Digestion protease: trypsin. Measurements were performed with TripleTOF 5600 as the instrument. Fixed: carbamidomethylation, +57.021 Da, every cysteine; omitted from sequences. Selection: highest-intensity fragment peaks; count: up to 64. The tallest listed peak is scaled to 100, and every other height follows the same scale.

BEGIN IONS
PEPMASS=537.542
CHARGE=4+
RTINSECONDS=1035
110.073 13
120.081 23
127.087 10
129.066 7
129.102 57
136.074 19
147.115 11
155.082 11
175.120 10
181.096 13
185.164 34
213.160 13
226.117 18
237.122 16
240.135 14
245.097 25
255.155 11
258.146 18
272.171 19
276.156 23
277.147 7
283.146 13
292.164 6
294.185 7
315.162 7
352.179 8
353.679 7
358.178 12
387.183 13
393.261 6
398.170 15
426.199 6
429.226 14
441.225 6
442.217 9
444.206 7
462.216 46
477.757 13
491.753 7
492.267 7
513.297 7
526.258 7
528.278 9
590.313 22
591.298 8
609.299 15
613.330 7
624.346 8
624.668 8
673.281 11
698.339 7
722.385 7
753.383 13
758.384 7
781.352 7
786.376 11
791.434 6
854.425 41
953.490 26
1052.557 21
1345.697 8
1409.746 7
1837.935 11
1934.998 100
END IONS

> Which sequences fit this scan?
VIPGAGDKPM(+15.99)IVVTYKGEEK
Confidence: firm

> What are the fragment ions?
  147.115 y(1)
  276.156 y(2)
  462.216 y(4)
  590.313 y(5)
  753.383 y(6)
  854.425 y(7)
  953.490 y(8)
  1052.557 y(9)
  1409.746 y(12)
  1837.935 y(17)
  1934.998 y(18)
  213.160 b(2)
  491.753 b(10)++
  624.668 b(18)+++
  129.102 y(1)-H2O
  258.146 y(2)-H2O
  387.183 y(3)-H2O
  444.206 y(4)-H2O
  185.164 a(2)
  127.087 PG-CO internal
  129.066 GA internal
  155.082 PG internal
  226.117 PGA internal
  245.097 PM(+15.99) internal
  292.164 YK internal
  358.178 PM(+15.99)I internal
  398.170 PGAGD internal
  136.074 immonium Y

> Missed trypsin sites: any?
It contains 1, located after K16.

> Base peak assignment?
At m/z 1934.998: y(18), corresponding to the last 18 residues (PGAGDKPMIVVTYKGEEK), charge 1+.

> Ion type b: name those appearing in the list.
b2, b10 and b18.